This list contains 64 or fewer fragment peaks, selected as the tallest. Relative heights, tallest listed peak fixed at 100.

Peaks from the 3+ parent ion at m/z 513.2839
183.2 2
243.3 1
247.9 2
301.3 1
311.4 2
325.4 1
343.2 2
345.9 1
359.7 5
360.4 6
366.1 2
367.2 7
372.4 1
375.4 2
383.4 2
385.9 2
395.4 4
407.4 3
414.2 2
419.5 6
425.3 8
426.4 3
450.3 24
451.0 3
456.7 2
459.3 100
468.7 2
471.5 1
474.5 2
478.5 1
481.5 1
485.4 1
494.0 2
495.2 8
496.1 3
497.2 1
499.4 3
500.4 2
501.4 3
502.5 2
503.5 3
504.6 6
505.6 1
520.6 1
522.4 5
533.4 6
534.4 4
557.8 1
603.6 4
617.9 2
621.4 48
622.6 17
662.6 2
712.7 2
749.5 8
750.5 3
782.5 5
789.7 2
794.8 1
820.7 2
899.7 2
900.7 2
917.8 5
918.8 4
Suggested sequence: PLLTPVPASENPFR, secure, 99%
Mods: none; Calculated monoisotopic mass: 1536.8300 Da; Error: -0.1 ppm; Matched intensity: 68%; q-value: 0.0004; Protein: Guanine nucleotide-binding protein G(I)/G(S)/G(O) subunit gamma-2 (GNG2, P59768); Location: 49-62; Specificity: one end was not made by the enzyme; Residues whose order the peaks leave open: P1-T4, P7-A8, S9-E10, P12-R14
Assigned peaks: 375.4 (y6++) | 395.4 (b8++) | 407.4 (b4-H2O) | 419.5 (y3) | 425.3 (b4) | 426.4 (b4 isotope) | 450.3 (y8-H2O++) | 459.3 (y8++) | 495.2 (b10-NH3++) | 503.5 (b10++) | 522.4 (b5) | 533.4 (y4) | 621.4 (b6) | 622.6 (b6 isotope) | 749.5 (y6) | 750.5 (y6 isotope) | 789.7 (b8)

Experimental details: Taxonomy: Homo sapiens. Conditions of this sample: material: neurons. The protein sample was treated with trypsin for digestion. The mass spectrometer used was LTQ Orbitrap Velos, with CID as the fragmentation method. Fragments were measured at unit resolution, so match them within 0.5 m/z.